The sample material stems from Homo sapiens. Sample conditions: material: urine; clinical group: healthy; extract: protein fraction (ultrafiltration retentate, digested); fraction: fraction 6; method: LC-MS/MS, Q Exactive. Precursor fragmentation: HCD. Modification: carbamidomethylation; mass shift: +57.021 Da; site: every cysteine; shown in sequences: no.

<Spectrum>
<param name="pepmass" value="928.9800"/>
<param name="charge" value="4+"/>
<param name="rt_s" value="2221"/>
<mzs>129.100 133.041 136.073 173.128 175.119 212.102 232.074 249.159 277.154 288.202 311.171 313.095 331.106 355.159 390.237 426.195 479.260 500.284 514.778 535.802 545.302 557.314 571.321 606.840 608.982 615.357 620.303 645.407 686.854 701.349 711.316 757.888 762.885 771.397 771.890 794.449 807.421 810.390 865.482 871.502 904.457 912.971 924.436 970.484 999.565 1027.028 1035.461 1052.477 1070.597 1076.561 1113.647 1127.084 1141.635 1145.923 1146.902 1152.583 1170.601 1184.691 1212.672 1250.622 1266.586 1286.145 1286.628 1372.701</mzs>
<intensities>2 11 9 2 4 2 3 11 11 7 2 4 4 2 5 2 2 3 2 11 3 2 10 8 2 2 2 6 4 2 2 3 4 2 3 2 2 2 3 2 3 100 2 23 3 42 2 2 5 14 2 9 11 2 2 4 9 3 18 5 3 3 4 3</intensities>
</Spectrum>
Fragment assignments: 136.073 = imm Y; 175.119 = y1; 212.102 = internal PN; 232.074 = internal AC; 249.159 = a2; 277.154 = b2; 288.202 = y2; 311.171 = internal PNV; 355.159 = internal PEQ; 390.237 = b3; 426.195 = internal PEQA; 500.284 = b8 2+; 535.802 = b9 2+; 545.302 = y4; 571.321 = b10 2+; 606.840 = b11 2+; 608.982 = y15 3+; 645.407 = b5; 686.854 = b12 2+; 701.349 = y11 2+; 757.888 = y12 2+; 771.397 = y6; 771.890 = b14-H2O 2+; 807.421 = y13 2+; 871.502 = b7; 904.457 = y15-NH3 2+; 912.971 = y15 2+; 970.484 = y16 2+; 999.565 = b8; 1027.028 = y17 2+; 1070.597 = b9; 1076.561 = y18 2+; 1113.647 = a10; 1127.084 = y19 2+; 1141.635 = b10; 1145.923 = y30 3+; 1170.601 = y20 2+; 1212.672 = b11; 1250.622 = y21 2+; 1286.145 = y22 2+; 1372.701 = b12
Suggested sequence: LYLVRPEQAAACSTVLDPNVLVTCNRPEQEIR at M+1
Estimated confidence: 90%
Runners-up: -
Protein match: Ephrin-B1 (EFNB1, P98172) | Position in protein: 78-109 | Precursor neutral mass: 3711.891 Da (M+1 peak)